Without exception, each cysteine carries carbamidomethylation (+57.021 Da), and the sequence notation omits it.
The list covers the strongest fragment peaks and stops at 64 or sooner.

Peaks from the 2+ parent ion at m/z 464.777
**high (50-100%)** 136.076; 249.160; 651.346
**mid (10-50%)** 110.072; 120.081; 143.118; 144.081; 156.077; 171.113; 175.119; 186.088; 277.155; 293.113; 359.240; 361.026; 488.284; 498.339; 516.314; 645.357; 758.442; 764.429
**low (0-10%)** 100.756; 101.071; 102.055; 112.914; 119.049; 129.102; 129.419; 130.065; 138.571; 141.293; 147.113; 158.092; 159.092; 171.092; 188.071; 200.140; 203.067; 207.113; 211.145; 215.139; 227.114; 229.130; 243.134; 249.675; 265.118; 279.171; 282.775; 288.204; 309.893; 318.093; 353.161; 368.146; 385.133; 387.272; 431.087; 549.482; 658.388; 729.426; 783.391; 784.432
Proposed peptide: AVLEEVLR
Reliability: 0.99
Chemical formula: C41H73N11O13
Calculated monoisotopic mass: 927.5389 Da
Cleavages seen: 6 of 7
From protein: DNA 3'-5' helicase XPB (XPB, O53873)
Neutral mass: 927.539 Da
Order not fixed by the main ion series: A1-V2
Assignments: 758.442 y6, 143.118 a2, 175.119 y1, 645.357 y5, 516.314 y4, 171.113 b2, 102.055 imm(E), 387.272 y3, 158.092 y1-NH3, 288.204 y2

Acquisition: The study's record names Homo sapiens and Mycobacterium tuberculosis H37Rv. EBC lyophilised; 35 µg protein in 5% SDS, TCEP/chloroacetamide, S-Trap trypsin digestion; nanoLC C18 50 cm, 60 min gradient, Q Exactive HF-X DDA top12 HCD; Mascot search against human and M. tuberculosis H37Rv. Experimental condition: material: exhaled breath condensate; extract: total protein, trypsin digest. The peptides come from proteins digested with trypsin. For these measurements the instrument was Q Exactive HF-X.